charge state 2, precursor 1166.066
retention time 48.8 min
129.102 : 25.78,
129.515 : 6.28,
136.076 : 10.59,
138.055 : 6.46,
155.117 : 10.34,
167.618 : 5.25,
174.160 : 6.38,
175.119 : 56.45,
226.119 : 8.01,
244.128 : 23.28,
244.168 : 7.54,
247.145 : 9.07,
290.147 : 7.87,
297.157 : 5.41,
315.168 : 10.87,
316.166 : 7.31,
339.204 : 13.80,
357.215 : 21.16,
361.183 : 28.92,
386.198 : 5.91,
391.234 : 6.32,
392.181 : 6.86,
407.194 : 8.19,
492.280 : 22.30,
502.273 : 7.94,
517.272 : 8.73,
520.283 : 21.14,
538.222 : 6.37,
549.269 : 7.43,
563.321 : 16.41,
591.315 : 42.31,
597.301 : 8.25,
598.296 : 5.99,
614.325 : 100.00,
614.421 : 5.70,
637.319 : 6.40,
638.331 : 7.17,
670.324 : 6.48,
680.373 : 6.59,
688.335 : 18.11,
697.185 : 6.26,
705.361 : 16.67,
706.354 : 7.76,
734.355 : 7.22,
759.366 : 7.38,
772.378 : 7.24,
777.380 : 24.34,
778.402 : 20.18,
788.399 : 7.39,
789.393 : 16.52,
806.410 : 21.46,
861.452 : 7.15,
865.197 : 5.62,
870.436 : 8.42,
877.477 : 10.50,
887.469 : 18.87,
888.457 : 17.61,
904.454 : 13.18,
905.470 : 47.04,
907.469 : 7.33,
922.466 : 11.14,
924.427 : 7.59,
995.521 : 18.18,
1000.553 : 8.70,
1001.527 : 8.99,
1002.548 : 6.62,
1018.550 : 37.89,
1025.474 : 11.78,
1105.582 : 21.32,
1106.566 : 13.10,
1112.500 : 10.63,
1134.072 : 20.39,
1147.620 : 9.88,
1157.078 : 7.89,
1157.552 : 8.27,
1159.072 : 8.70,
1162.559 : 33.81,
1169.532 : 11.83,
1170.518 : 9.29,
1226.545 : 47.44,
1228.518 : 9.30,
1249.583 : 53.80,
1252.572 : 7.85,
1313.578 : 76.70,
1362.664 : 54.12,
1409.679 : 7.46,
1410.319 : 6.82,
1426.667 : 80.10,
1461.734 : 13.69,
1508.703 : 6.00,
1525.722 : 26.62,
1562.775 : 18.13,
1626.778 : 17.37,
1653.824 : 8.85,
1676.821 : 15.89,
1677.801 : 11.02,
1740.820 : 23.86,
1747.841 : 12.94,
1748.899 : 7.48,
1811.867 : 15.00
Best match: KDLYANTALSGGTTM[Oxidation]YPGIADR 90%
Theoretical neutral mass: 2330.1213 Da
Intensity explained: 33%
Bonds covered: 9 of 21
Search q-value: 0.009
Precursor neutral mass: 2330.117 Da
Order not shown by the fragments: K1-D2, A8-I19
Peak annotations:
136.076	imm. Y
175.119	y1
226.119	b2-H2O
244.128	b2
290.147	y2
315.168	int LSGG
339.204	b3-H2O
357.215	b3
361.183	y3
392.181	int DLY
492.280	a4
502.273	b4-H2O
520.283	b4
563.321	a5
591.315	b5
688.335	b6-NH3
705.361	b6
788.399	b7-H2O
789.393	b7-NH3
806.410	b7
1134.072	precursor-CH4SO^2+
1157.078	precursor-H2O^2+
1157.552	precursor-NH3^2+
1461.734	y15-CH4SO
1508.703	y15-NH3
1525.722	y15
1562.775	y16-CH4SO
1626.778	y16
1676.821	y17-CH4SO
1740.820	y17
1811.867	y18

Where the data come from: Experimental condition: organism: Halichondria panicea; material: dissociated sponge cells. The proteins were cleaved with trypsin. Instrument used: Q Exactive Plus. Fragmentation used: HCD.